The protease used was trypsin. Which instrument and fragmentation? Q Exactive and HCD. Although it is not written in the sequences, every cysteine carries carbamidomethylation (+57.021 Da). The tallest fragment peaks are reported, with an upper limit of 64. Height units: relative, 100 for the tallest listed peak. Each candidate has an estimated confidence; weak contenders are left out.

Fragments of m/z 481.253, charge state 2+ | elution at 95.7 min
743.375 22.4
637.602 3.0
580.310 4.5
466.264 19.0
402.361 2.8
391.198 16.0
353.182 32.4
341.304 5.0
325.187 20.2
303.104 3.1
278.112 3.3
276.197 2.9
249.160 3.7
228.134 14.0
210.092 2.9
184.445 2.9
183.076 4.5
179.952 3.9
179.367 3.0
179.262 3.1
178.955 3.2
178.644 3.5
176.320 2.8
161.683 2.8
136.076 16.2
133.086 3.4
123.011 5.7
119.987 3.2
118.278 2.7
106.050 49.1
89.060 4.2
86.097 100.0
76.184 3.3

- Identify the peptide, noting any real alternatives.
  1. [-17.0265]-QAGLLNYLS (confidence 99%)

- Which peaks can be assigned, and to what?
  imm(L/I) 86.10
y1 106.05
imm(Y) 136.08
b2 183.08
int(LN) 228.13
int(NY) 278.11
a4 325.19
b4 353.18
int(LNY) 391.20
b5 466.26
b6 580.31
b7 743.38

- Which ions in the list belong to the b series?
  b2, b4, b5, b6 and b7.